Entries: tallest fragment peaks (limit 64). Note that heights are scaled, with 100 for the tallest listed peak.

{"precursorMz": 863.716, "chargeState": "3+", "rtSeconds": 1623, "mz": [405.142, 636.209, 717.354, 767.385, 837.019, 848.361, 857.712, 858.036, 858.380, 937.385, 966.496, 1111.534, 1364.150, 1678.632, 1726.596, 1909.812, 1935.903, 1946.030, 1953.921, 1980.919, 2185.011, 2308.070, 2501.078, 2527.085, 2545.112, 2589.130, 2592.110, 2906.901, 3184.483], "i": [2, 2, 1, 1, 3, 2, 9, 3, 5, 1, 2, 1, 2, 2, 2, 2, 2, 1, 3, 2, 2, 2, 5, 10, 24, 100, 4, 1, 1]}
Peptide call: no peptide assigned

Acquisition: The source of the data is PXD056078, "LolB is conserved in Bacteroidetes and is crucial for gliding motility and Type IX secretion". The sample comes from Flavobacterium johnsoniae. The peptides result from digestion with trypsin. The mass spectrometer was timsTOF Pro.